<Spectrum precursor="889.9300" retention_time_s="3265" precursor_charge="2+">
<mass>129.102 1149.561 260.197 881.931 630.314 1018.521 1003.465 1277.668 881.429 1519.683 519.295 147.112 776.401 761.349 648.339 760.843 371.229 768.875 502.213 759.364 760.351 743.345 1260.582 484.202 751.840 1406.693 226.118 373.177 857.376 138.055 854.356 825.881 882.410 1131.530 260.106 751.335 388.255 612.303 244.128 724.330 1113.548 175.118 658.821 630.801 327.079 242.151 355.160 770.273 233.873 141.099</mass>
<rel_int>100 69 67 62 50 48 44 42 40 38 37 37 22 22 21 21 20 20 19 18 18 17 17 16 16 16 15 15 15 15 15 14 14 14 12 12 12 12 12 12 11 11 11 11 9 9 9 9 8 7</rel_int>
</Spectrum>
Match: KDEEKMELQEMQLK 45%; KDEEKMEIQEMQLK 45%
Mass alone cannot separate the I and L versions.
What each peak is (first sequence):
129.10 y_1-H2O
147.11 y_1
226.12 b_2-H2O
242.15 int(LQ)
244.13 b_2
260.11 int(MQ)
260.20 y_2
355.16 b_3-H2O
371.23 y_3-NH3
373.18 b_3
388.26 y_3
484.20 b_4-H2O
502.21 b_4
519.30 y_4
612.30 b_5-H2O
630.31 b_5
630.80 b_10²⁺
648.34 y_5
743.35 b_6-H2O
751.34 b_12-H2O²⁺
751.84 b_12-NH3²⁺
759.36 y_6-NH3
760.35 b_12²⁺
761.35 b_6
776.40 y_6
825.88 y_13²⁺
881.43 prec-NH3²⁺
881.93 prec-NH3²⁺ isotope
1003.47 b_8
1018.52 y_8
1131.53 b_9
1149.56 y_9
1260.58 b_10
1277.67 y_10
1406.69 y_11
1519.68 b_12

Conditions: In terms of species, the sample is from Homo sapiens. Recorded for this sample: material: saphenous vein tissue; clinical group: varicose vein; extract: 4 M guanidine hydrochloride extract. Fragmentation | HCD.